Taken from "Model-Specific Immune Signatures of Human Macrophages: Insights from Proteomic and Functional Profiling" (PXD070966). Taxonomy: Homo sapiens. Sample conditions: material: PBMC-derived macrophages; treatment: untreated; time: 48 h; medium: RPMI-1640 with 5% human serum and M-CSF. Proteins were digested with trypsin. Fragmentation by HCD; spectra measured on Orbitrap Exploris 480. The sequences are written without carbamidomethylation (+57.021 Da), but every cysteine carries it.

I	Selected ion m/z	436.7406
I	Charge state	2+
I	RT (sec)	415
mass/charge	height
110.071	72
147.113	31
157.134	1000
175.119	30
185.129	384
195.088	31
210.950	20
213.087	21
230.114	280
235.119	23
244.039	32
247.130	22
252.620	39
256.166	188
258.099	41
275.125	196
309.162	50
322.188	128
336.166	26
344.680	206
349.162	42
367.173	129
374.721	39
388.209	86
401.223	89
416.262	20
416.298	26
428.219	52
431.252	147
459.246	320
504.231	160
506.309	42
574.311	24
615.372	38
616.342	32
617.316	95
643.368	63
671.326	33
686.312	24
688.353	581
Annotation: 175.119 is y1, 617.316 is y4, 309.162 is y4++, 688.353 is y5, 344.680 is y5++, 401.223 is y6++, 185.129 is b2, 256.166 is b3, 671.326 is y5-NH3, 336.166 is y5-NH3++, 157.134 is a2
Candidates:
1) ALAQQWR - leaning, 70%